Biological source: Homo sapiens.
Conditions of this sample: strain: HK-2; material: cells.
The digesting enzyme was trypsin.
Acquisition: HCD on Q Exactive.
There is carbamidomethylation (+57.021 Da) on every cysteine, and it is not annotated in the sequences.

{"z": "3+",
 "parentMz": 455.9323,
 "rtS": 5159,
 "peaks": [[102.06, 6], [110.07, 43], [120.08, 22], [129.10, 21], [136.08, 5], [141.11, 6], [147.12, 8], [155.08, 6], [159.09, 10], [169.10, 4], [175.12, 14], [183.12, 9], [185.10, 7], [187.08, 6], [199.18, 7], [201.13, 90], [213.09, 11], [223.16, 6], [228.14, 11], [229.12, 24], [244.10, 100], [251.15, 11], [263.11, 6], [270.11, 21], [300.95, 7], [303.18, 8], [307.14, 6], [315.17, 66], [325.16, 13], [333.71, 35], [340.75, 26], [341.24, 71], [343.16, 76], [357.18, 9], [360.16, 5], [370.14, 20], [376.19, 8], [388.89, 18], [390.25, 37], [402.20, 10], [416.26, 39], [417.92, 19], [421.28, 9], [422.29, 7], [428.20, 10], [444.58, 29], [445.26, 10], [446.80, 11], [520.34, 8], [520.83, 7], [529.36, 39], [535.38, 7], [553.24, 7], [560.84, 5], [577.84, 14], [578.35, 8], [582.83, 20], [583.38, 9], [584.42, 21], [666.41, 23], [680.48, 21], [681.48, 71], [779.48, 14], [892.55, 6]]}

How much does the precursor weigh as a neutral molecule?
M = (m/z − 1.00728) × 3 = 1364.775 Da.

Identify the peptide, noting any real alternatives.
NPDFLLHIIQR
Probability: 99%
Lower-ranked matches: -

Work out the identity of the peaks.
110.07: immonium H, 529.36: y4, 416.26: y3, 390.25: y6²⁺, 333.71: y5²⁺, 666.41: y5, 120.08: immonium F, 417.92: y10³⁺, 779.48: y6, 175.12: y1, 577.84: y9²⁺, 446.80: y7²⁺, 303.18: y2, 376.19: int. DFL, 520.34: y8²⁺